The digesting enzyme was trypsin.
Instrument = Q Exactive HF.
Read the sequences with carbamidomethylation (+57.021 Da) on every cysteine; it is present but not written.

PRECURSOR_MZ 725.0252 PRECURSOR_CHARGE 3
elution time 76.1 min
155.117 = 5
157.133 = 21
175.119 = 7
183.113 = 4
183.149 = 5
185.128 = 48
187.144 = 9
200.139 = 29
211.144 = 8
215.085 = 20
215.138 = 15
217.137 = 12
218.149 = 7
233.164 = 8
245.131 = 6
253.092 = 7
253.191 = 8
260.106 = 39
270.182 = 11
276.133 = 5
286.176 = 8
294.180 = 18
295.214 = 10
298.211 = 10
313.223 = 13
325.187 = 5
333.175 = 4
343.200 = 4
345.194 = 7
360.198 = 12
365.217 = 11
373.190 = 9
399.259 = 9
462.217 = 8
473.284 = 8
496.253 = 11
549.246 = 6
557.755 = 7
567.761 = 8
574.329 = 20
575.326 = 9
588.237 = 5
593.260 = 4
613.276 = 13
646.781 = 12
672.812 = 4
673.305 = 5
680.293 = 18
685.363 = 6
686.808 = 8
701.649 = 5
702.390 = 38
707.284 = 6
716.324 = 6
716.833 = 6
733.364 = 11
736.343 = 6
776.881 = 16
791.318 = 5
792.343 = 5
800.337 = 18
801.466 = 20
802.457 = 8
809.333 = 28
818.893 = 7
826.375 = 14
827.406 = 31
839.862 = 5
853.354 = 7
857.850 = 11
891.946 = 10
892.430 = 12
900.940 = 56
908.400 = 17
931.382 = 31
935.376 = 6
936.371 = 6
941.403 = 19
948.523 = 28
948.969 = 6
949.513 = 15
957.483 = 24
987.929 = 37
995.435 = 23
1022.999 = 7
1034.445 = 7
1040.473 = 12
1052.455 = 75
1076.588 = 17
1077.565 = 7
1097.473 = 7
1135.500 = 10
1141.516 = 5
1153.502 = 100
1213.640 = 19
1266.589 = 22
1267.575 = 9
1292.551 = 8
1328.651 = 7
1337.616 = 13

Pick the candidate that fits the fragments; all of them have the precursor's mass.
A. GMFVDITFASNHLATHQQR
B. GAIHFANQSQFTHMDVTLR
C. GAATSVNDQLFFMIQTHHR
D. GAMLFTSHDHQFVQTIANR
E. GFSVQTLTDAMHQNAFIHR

Answer: D

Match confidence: very strong
Peaks accounted for: [(175.119, "y1"), (260.106, "b3"), (286.176, "internal TIA"), (345.194, "a4"), (360.198, "y3"), (373.190, "b4"), (473.284, "y4"), (549.246, "b10++"), (574.329, "y5"), (613.276, "b11++"), (685.363, "y6-NH3"), (686.808, "b12++"), (702.390, "y6"), (733.364, "y12++"), (736.343, "b13++"), (776.881, "y13++"), (801.466, "y7"), (818.893, "y14-NH3++"), (827.406, "y14++"), (891.946, "y15-H2O++"), (892.430, "y15-NH3++"), (900.940, "y15++"), (948.523, "y8"), (948.969, "y16-NH3++"), (957.483, "y16++"), (1022.999, "y17++"), (1076.588, "y9"), (1097.473, "b10"), (1213.640, "y10"), (1328.651, "y11")]
Likely interfering peptide: IAITGSVESMEDAK [z=2] - b2 185.128, y2 218.149, b3 298.211, y3 333.175, b4 399.259, y4 462.217, y5 593.260, y6 680.293, y7 809.333, y8 908.400, y9 995.435, y10 1052.455, y11 1153.502, y12 1266.589, y13 1337.616